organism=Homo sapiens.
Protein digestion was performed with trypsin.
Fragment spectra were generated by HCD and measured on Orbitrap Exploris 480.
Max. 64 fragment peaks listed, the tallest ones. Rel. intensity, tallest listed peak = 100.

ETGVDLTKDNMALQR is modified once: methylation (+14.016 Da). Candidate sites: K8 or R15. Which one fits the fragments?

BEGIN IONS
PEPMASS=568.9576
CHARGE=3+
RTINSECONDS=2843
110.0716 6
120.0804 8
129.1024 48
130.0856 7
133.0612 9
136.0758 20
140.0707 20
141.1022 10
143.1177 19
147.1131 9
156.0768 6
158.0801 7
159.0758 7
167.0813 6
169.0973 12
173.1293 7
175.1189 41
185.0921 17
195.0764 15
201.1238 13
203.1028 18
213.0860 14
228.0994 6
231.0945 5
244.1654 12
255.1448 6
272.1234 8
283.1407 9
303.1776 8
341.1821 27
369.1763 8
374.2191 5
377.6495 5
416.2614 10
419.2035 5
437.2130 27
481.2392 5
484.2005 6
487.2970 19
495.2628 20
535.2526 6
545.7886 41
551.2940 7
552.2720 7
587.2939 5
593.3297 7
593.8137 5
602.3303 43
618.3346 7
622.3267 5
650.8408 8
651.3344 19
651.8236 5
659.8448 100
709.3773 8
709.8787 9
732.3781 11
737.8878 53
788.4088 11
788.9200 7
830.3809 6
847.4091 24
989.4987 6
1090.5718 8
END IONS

When tested against y1 at 175.1189, y4 at 487.2970 and y7 at 847.4091, the placement at K8 holds and the placement at R15 does not. So it is K8: ETGVDLTK[Methyl]DNMALQR.

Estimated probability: 90%
Annotated peaks:
* 175.12 = y1
* 303.18 = y2
* 416.26 = y3
* 487.30 = y4
* 618.33 = y5
* 732.38 = y6
* 847.41 = y7
* 495.26 = y8 2+
* 1090.57 = y9
* 545.79 = y9 2+
* 602.33 = y10 2+
* 659.84 = y11 2+
* 709.38 = y12 2+
* 737.89 = y13 2+
* 788.41 = y14 2+
* 231.09 = b2
* 830.38 = y7-NH3
* 593.33 = y10-H2O 2+
* 593.81 = y10-NH3 2+
* 650.84 = y11-H2O 2+
* 651.33 = y11-NH3 2+
* 213.09 = b2-H2O
* 369.18 = b4-H2O
* 484.20 = b5-H2O
* 203.10 = a2
* 159.08 = TG internal
* 244.17 = TK[Methyl] internal
* 272.12 = GVD internal
* 709.88 = y12 2+ 13C